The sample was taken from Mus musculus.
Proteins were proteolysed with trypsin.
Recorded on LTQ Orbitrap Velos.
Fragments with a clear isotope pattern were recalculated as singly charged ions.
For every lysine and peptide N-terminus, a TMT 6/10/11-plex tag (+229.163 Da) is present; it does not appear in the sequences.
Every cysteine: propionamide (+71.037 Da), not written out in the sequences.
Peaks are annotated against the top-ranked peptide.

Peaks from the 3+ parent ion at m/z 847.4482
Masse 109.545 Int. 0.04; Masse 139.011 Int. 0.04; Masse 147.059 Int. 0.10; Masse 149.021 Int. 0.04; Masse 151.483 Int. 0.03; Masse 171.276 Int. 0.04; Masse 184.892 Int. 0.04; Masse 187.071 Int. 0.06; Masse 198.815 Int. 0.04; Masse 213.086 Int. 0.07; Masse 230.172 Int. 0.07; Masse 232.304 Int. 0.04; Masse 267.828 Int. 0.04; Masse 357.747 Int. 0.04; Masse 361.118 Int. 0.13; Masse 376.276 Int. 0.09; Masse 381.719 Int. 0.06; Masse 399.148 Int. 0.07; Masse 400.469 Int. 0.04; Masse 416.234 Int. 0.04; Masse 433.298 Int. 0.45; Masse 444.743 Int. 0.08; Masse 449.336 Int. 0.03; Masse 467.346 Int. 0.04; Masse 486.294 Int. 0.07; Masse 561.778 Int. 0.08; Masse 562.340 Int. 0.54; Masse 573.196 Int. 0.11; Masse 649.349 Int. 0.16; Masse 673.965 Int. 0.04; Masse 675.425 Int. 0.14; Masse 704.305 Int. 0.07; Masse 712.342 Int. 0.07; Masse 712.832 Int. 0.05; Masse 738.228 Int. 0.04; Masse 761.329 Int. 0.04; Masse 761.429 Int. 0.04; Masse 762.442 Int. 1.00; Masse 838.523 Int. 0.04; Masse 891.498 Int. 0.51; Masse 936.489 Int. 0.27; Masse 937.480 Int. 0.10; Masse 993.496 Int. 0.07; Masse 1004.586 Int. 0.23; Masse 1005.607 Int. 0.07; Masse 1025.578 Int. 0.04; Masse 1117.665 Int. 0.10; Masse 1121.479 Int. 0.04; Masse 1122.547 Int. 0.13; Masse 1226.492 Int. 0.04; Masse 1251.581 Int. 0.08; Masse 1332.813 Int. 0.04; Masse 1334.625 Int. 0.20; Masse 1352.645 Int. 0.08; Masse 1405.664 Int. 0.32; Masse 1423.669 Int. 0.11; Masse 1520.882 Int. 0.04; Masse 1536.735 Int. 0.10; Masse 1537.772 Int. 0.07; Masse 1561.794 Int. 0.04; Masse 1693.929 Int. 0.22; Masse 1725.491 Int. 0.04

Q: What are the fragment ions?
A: 376.276: y1 +K; 433.298: y2 +G; 562.340: y3 +E; 675.425: y4 +I; 891.498: y6 +ES; 1004.586: y7 +I; 1117.665: y8 +L; 486.294: b4; 649.349: b5 +Y; 762.442: b6 +I; 936.489: b7 +C; 993.496: b8 +G; 1122.547: b9 +E; 1251.581: b10 +E; 1352.645: b11 +T; 1423.669: b12 +A; 1536.735: b13 +L; 937.480: y15-18(2+); 1334.625: b11-18; 1405.664: b12-18; 187.071: internal-GE; 361.118: internal-CGE; 230.172: tag ion

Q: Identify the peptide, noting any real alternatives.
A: GAGAYICGEETALIESIEGK - confident

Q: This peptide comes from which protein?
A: NADH dehydrogenase [ubiquinone] flavoprotein 1, mitochondrial (Ndufv1, Q91YT0), residues 200 to 219.

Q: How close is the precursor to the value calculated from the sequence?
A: Since the calculated m/z is 847.4488, the error works out to -0.7 ppm.

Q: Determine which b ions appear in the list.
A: b4, b5, b6, b7, b8, b9, b10, b11, b12 and b13.

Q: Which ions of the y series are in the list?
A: y1, y2, y3, y4, y6, y7 and y8.